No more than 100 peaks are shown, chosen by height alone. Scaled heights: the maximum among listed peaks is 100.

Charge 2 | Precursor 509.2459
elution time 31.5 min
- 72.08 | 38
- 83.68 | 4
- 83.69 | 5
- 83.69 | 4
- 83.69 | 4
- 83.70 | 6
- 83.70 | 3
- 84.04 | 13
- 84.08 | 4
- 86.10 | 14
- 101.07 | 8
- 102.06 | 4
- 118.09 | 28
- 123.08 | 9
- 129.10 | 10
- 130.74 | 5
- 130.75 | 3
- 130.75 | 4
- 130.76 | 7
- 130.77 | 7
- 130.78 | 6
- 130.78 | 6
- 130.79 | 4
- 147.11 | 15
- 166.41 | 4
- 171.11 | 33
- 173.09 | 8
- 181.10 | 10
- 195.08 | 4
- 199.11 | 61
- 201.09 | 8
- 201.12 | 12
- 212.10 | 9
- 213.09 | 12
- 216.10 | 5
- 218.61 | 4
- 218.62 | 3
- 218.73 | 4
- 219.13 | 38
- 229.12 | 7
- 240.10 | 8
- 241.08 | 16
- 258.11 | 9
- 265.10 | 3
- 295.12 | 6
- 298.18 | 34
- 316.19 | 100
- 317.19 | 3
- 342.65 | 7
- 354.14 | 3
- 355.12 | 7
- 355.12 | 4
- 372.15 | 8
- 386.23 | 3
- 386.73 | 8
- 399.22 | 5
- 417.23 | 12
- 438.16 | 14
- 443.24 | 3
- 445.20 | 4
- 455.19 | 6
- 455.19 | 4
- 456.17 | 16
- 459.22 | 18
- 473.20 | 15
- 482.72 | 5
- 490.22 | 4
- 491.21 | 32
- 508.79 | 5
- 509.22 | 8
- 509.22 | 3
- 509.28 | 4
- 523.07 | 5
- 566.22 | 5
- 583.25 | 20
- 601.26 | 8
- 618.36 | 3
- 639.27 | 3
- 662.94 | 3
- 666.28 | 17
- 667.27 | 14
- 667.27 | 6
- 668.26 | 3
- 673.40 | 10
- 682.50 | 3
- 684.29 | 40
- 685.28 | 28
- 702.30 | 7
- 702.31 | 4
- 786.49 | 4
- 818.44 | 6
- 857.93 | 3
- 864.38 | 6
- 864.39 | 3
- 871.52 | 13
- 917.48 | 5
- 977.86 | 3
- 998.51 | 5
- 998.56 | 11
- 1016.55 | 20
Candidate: QENTQTPTV - 99%
Elemental formula: C41H68N12O18
Monoisotopic mass: 1016.4775 Da
Precursor mass error: -0.2 ppm
Matched intensity: 55%
Cleavages seen: 7 of 8
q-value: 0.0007
Peak assignments: immonium V 72.08 | immonium E-18 84.04 | a1 101.07 | immonium E 102.06 | y1 118.09 | internal TP-28 171.11 | internal TP-18 181.10 | internal TP 199.11 | y2-18 201.12 | internal NT 216.10 | y2 219.13 | b2-18 240.10 | b2-17 241.08 | b2 258.11 | y3-18 298.18 | y3 316.19 | y3 isotope 317.19 | b3-18 354.14 | b3-17 355.12 | b3 372.15 | y4-18 399.22 | y4 417.23 | a4 445.20 | b4-18 455.19 | b4-17 456.17 | b4 473.20 | b5-18 583.25 | b5 601.26 | b6-18 684.29 | b6-17 685.28 | b6 702.31

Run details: This sample is of Homo sapiens origin. Enzyme: none (no digestion step). Instrument: orbitrap.